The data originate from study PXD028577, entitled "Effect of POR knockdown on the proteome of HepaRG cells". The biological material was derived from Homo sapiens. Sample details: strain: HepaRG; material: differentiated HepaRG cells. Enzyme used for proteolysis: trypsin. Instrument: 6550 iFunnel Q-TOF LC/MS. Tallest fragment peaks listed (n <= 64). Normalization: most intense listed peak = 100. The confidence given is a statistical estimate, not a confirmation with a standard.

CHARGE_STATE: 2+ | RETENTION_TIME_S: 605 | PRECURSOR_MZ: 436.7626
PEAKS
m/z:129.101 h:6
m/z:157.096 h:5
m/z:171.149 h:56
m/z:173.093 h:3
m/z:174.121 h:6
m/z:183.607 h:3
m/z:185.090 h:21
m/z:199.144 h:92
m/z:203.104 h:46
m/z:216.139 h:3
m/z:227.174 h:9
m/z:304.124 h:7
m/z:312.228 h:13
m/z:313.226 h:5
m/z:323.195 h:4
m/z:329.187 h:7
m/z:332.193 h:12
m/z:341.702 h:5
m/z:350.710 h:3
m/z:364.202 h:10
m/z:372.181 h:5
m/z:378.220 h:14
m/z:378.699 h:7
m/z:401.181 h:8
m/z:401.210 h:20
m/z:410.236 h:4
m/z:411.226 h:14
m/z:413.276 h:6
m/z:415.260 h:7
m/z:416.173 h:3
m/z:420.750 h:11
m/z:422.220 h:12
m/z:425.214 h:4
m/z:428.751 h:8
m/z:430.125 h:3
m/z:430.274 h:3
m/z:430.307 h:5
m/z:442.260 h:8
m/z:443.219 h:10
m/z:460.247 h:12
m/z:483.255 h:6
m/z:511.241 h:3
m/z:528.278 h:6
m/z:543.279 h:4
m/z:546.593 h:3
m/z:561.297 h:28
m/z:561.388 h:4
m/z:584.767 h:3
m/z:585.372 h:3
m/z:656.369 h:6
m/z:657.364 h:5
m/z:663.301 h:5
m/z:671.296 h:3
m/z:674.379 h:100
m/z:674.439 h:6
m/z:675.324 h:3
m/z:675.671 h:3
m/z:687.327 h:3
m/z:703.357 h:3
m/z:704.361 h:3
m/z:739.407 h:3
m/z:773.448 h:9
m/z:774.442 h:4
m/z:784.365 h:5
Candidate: VVLTQANK
Probability: 99%
Monoisotopic mass: 871.5127 Da
Precursor error: -2.4 ppm
Explained intensity: 54%
Backbone bonds with an ion: 5 of 7
Source protein: Protein transport protein Sec31A (SEC31A, O94979)
Organism: Homo sapiens
Stretches of unproven order: A6-K8
Peak assignments:
y6	674.38
b2	199.14
a2	171.15
y5	561.30
y7-H2O 2+	378.22
b3	312.23
y4	460.25
y3	332.19
y4-NH3	443.22
y7	773.45
y6-NH3 2+	329.19
b4	413.28
y6-H2O	656.37
y1-H2O	129.10
y6-NH3	657.36
y5-H2O	543.28